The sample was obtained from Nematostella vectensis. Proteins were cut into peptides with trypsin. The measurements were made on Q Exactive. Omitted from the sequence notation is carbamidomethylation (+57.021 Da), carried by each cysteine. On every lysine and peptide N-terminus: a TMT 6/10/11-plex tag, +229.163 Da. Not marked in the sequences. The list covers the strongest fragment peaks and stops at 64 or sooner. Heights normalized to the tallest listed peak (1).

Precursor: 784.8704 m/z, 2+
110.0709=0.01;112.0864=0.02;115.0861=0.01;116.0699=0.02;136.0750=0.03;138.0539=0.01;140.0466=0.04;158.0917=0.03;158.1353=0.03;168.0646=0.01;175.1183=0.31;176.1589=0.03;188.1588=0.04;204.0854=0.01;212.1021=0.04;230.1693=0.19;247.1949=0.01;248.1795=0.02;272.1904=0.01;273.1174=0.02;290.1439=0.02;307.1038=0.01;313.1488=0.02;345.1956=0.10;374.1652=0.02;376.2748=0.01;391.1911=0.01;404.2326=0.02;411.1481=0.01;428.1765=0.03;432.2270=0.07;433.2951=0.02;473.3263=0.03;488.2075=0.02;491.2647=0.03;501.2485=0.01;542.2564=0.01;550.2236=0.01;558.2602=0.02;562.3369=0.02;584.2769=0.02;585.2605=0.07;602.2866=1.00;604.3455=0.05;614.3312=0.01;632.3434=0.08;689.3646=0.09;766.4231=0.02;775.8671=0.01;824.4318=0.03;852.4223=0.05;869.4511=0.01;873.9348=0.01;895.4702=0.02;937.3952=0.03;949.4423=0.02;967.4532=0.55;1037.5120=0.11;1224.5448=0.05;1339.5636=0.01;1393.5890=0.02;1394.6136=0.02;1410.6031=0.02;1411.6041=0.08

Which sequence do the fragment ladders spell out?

Given a precursor m/z of 784.8704 and a charge of 2+, the neutral mass equals 1567.726 Da.

With water plus a proton (19.018) as the starting point, the y ladder from the C-terminus reads:
y1 175.1183: +156.1005 = R
y2 290.1439: +115.0256 = D
y3 391.1911: +101.0472 = T
y5 602.2866: +211.0955 = a gap that fits N + P (order open)
y(n) 937.3952: +335.1086 = a stretch of undetermined residues
y(n) 1224.5448: +287.1496 = a gap that fits M + R (order open)
MH+ exceeds the last y ion by 344.19, corresponding to D with the terminal +229.16

b ions read from the N-terminal end; the starting point is a proton (1.007):
b1 345.1956: +344.1883 = D with the terminal +229.16
b2 432.2270: +87.0314 = S
b4 632.3434: +200.1164 = a gap that fits L/I + S, or T + V (order open)
b5 689.3646: +57.0212 = G
b6 852.4223: +163.0577 = Y
b7 967.4532: +115.0309 = D
b(n) 1394.6136: +427.1604 = a stretch of undetermined residues
From the last b ion to the whole peptide (MH+ - H2O): 156.11 = R

Sequence with mass gaps: DS(200.1164 Da)GYD(211.0955 Da)TDR.

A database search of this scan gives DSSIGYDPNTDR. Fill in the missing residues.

200.1164 = SI (calculated 200.116)
211.0955 = PN (calculated 211.096)
Its calculated mass is 1567.732 Da, and the precursor gives 1567.726.

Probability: 99%
Marked peaks: imm. R-NH3 (112.0864), imm. Y (136.0750), y1-NH3 (158.0917), y1 (175.1183), internal PN (212.1021), tag ion (230.1693), y2-NH3 (273.1174), y2 (290.1439), internal PNT (313.1488), b1 (345.1956), y3-NH3 (374.1652), y3 (391.1911), a2 (404.2326), internal DPNT (428.1765), b2 (432.2270), y4-NH3 (488.2075), a3 (491.2647), b3-H2O (501.2485), y5-H2O (584.2769), y5-NH3 (585.2605), y5 (602.2866), a4 (604.3455), b4-H2O (614.3312), b4 (632.3434), b5 (689.3646), prec-H2O^2 (775.8671), a6 (824.4318), b6 (852.4223), y8 (937.3952), b7-H2O (949.4423), b7 (967.4532), y11 (1224.5448), b11 (1394.6136)